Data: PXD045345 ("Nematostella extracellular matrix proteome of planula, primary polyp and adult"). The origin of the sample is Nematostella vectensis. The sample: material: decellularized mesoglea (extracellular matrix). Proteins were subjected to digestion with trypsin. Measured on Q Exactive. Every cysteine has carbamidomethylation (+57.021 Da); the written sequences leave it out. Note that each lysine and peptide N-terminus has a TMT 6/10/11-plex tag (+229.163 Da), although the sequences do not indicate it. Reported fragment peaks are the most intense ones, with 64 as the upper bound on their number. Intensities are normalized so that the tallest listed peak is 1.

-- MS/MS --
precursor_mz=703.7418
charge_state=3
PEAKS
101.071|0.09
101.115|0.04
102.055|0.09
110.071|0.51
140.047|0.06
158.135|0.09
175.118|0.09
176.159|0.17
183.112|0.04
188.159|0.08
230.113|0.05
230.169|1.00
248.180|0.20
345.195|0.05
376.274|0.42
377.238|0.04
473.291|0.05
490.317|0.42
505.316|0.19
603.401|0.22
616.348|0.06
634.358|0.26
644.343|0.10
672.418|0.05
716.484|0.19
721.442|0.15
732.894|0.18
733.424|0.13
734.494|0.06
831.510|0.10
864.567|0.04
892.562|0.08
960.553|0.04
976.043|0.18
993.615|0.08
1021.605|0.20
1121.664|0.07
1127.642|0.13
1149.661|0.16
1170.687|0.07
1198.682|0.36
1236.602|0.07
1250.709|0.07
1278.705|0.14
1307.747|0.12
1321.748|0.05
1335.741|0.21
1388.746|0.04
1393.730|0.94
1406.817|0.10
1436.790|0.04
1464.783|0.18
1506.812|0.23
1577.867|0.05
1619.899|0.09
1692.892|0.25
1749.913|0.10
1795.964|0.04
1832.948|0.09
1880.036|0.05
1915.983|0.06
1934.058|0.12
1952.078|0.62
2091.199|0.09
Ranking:
* FKGTEQEDLINK (almost certain, 99%)
Chemical formula: C86[13C]12H160N19[15N]3O28 | Explained intensity: 47%
Peak labels:
230.169,intact tag
1393.730,b(8)
376.274,y(1)
490.317,y(2)
1506.812,b(9)
603.401,y(3)
1021.605,b(5)
716.484,y(4)
1149.661,b(6)
1278.705,b(7)
831.510,y(5)
101.071,imm(Q)
1619.899,b(10)
102.055,imm(E)
892.562,b(4)
993.615,a(5)
1121.664,a(6)
1250.709,a(7)
734.494,b(2)
473.291,y(2)-NH3
960.553,y(6)
864.567,a(4)
377.238,b(1)